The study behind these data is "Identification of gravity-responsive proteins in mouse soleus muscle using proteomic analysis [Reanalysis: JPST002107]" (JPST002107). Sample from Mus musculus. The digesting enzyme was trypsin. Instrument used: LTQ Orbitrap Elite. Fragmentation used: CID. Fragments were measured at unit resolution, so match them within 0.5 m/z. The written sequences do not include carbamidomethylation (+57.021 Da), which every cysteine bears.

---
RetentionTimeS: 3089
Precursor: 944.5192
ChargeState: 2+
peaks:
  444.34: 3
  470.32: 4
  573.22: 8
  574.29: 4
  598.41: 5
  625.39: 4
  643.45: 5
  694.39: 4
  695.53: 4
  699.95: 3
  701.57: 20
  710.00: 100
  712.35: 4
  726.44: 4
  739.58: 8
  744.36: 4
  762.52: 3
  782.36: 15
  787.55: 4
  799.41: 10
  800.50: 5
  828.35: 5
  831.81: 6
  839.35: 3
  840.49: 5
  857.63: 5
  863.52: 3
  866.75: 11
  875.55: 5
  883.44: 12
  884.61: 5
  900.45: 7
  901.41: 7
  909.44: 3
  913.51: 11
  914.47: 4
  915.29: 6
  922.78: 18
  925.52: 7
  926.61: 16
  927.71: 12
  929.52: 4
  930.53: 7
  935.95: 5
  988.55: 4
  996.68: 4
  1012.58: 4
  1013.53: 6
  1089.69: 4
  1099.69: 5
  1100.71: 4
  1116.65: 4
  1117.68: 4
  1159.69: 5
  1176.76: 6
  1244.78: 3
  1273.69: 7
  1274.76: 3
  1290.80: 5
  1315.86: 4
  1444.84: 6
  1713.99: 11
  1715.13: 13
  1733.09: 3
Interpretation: ILAGDKNYITPEELRR [0.99]
Elemental formula: C83H138N24O26
Monoisotopic mass: 1887.0214 Da
Precursor error: +1.3 ppm
Share of listed intensity explained: 55%
Bond coverage: 9 of 15
From protein: Alpha-actinin-3 (Actn3, O88990)
Location: 843-858
Neutral mass: 1887.024 Da
What each peak is: y3 at 444.34 | y4 at 573.22 | y6 at 799.41 | y7 at 900.45 | y8 at 1013.53 | y9 at 1176.76 | y10 at 1290.80 | y11^2+ at 710.00 | b5 at 470.32 | b6 at 598.41 | b7 at 712.35 | b8 at 875.55 | b9 at 988.55 | b10 at 1089.69 | b12 at 1315.86 | b13 at 1444.84 | b15 at 1713.99 | y6-NH3 at 782.36 | y7-NH3 at 883.44 | y9-NH3 at 1159.69 | y10-NH3 at 1273.69 | b7-H2O at 694.39 | b7-NH3 at 695.53 | y4 iso1 at 574.29 | y6 iso1 at 800.50 | y7-NH3 iso1 at 884.61 | y10-NH3 iso1 at 1274.76 | b15 iso1 at 1715.13